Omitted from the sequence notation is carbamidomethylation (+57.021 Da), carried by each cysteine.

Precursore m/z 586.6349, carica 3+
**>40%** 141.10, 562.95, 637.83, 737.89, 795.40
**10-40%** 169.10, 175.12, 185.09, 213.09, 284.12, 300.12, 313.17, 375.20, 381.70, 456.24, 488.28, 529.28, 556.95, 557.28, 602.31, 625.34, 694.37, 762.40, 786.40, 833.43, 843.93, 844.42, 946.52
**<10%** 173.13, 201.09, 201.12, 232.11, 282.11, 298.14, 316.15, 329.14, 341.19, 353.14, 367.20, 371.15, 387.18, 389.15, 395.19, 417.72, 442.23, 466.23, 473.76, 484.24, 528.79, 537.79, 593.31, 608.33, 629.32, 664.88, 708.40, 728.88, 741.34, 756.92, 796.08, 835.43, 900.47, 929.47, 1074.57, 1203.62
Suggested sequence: APDSLAEQIAHHLAER (confidence 99%)
Modified residues: none
Error: -1.6 ppm
Intensity explained: 86%
Backbone bonds with an ion: 14 of 15
Neutral mass: 1756.883 Da
What each peak is: 175.12: y1, 375.20: y3, 488.28: y4, 625.34: y5, 313.17: y5^2+, 762.40: y6, 381.70: y6^2+, 833.43: y7, 946.52: y8, 473.76: y8^2+, 1074.57: y9, 537.79: y9^2+, 1203.62: y10, 602.31: y10^2+, 637.83: y11^2+, 694.37: y12^2+, 737.89: y13^2+, 795.40: y14^2+, 843.93: y15^2+, 562.95: y15^3+, 169.10: b2, 284.12: b3, 371.15: b4, 484.24: b5, 528.79: y9-H2O^2+, 593.31: y10-H2O^2+, 629.32: y11-NH3^2+, 728.88: y13-H2O^2+, 786.40: y14-H2O^2+, 353.14: b4-H2O, 466.23: b5-H2O, 141.10: a2, 456.24: a5, 173.13: internal SL-CO, 185.09: internal PD-CO, 201.09: internal AE, 201.12: internal SL, 213.09: internal PD, 282.11: internal PDS-H2O, 298.14: internal DSL-H2O, 300.12: internal PDS, 316.15: internal DSL, 329.14: internal AEQ, 387.18: internal DSLA, 442.23: internal LAEQ

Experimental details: The digestion used trypsin. Setup: Orbitrap Exploris 480, HCD.